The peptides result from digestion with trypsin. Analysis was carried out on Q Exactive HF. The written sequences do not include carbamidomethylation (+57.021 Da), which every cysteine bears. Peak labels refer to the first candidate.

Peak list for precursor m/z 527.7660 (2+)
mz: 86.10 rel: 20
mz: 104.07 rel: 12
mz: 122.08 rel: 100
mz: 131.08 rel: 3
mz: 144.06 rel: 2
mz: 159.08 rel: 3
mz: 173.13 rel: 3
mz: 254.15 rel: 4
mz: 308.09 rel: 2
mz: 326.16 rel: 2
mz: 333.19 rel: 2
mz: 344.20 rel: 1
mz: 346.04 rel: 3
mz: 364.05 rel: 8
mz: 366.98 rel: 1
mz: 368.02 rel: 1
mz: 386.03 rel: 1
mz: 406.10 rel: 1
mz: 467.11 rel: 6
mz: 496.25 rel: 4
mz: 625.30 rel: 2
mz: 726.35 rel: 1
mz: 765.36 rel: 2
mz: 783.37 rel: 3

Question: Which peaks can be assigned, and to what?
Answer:
y3 333.19
y4 496.25
y5 625.30
y6 726.35
y7 783.37
b2 159.08
y7-18 765.36
b3-18 254.15
a2 131.08
imm L/I 86.10

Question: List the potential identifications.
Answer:
1. ASLGTEYSAR (confident, 99%)

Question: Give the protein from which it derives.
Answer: Putative apolipophorin (A0A4D5RJ09, Ixodes scapularis), residues 26 to 35.